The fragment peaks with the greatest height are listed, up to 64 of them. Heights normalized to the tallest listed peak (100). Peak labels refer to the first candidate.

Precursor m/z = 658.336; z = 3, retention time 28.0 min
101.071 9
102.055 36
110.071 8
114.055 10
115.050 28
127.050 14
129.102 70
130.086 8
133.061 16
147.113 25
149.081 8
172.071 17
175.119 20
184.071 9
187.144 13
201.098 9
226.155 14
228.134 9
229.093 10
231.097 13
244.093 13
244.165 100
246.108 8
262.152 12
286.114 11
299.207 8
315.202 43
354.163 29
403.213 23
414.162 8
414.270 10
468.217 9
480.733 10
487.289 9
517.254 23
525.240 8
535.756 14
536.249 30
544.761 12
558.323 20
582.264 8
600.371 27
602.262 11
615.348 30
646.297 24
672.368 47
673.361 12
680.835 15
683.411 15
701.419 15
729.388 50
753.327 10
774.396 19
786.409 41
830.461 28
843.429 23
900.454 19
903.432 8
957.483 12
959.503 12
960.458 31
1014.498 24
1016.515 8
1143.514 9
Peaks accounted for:
y1+	147.113
y2+	244.165
y3+	315.202
y4+	414.270
y6+	558.323
y7+	615.348
y8+	672.368
y9+	729.388
y10+	786.409
y11+	843.429
y12+	900.454
y13+	957.483
y14+	1014.498
b3+	299.207
b5+	487.289
b6+	600.371
b7+	701.419
b8+	830.461
b9+	959.503
b10+	1016.515
y1-H2O+	129.102
y1-NH3+	130.086
y2-H2O+	226.155
b7-H2O+	683.411
GG internal	115.050
GGG internal	172.071
GGGG internal	229.093
TE internal	231.097
EGG internal	244.093
imm E	102.055
Suggested sequence: KVASTLTEEGGGGGGGGGSVAPK 99%
Theoretical neutral mass: 1971.9861 Da; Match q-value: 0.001; Measured neutral mass: 1971.986 Da; Order not fixed by the main ion series: K1-A3, S4-T5, G18-S19

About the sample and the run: The sample originates from Homo sapiens. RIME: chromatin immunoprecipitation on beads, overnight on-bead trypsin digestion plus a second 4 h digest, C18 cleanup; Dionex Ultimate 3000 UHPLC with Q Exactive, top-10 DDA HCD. The protease used was trypsin. Instrument: Q Exactive, HCD.